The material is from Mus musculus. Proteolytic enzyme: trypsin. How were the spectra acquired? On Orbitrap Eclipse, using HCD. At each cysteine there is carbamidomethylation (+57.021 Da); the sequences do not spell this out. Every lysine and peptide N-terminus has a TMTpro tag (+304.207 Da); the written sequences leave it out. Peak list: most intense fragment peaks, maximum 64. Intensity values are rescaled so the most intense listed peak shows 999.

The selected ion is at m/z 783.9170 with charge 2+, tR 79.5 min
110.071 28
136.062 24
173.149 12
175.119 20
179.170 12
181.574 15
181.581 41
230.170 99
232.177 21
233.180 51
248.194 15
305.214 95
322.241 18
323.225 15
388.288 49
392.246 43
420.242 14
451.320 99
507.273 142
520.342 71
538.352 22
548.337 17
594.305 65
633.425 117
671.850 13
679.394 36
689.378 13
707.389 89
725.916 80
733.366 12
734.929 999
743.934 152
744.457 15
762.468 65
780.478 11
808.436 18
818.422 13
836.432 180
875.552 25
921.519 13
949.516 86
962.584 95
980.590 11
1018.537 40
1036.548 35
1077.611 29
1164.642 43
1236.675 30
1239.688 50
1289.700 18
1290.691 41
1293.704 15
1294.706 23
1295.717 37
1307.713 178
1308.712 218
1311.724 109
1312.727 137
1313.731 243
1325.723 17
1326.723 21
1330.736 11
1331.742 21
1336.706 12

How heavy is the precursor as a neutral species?
By the relation M = (m/z − 1.00728) × 2, M is 1565.819 Da.

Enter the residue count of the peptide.
8 residues in total.

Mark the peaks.
451.320 = y1, 392.246 = b1, 507.273 = b2, 594.305 = b3, 707.389 = b4, 836.432 = b5, 949.516 = b6, 520.342 = y2-H3PO4, 633.425 = y3-H3PO4, 762.468 = y4-H3PO4, 875.552 = y5-H3PO4, 962.584 = y6-H3PO4, 1077.611 = y7-H3PO4, 689.378 = b4-H2O, 818.422 = b5-H2O, 1018.537 = b7-H3PO4, 679.394 = a4, 808.436 = a5, 921.519 = a6, 734.929 = p-H3PO4(2+), 305.214 = whole tag

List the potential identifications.
SDSLEIS[Phospho]K
Posterior probability: 99%